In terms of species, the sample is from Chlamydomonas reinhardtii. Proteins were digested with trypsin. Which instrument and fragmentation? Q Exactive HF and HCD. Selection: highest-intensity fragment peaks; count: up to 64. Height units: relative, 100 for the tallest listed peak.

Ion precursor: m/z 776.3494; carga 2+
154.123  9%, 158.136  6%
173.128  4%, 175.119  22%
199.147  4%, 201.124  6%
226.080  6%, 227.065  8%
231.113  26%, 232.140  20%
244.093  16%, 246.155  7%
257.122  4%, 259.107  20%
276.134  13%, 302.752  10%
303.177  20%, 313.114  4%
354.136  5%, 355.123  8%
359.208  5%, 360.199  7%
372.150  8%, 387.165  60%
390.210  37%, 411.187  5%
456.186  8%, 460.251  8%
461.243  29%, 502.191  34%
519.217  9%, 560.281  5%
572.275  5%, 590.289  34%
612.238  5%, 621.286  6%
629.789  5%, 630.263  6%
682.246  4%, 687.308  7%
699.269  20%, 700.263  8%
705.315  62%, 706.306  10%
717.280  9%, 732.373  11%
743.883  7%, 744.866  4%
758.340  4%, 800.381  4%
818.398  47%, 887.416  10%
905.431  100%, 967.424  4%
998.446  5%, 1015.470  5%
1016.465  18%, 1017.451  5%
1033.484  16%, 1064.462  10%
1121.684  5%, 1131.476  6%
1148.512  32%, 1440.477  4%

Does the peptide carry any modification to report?
The answer is no.

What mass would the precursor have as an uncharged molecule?
M = (m/z − 1.00728) × 2 = 1550.684 Da.

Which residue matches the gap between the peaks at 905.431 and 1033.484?
The gap is 128.053, which matches glutamine (Q), residue mass 128.059.

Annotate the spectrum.
175.119 y1 | 232.140 y2 | 303.177 y3 | 390.210 y4 | 461.243 y5 | 590.289 y6 | 705.315 y7 | 818.398 y8 | 905.431 y9 | 1033.484 y10 | 1148.512 y11 | 276.134 b2 | 519.217 b4 | 572.275 y6-H2O | 687.308 y7-H2O | 800.381 y8-H2O | 887.416 y9-H2O | 1015.470 y10-H2O | 1016.465 y10-NH3 | 1131.476 y11-NH3 | 629.789 y12-H2O^2 | 259.107 b2-NH3 | 387.165 b3-NH3 | 502.191 b4-NH3 | 717.280 b6-NH3 | 173.128 internal SL-CO | 201.124 internal SL | 244.093 internal QD | 372.150 internal QDQ

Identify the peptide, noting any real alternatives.
QFQDQSLDEASAGR 0.99

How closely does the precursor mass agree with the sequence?
Calculated m/z: 776.3553; error: -7.6 ppm.

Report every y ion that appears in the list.
y1, y2, y3, y4, y5, y6, y7, y8, y9, y10 and y11.

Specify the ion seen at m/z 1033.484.
m/z 1033.484 is assigned as y10, that is, the last 10 residues (QSLDEASAGR), charge 1+.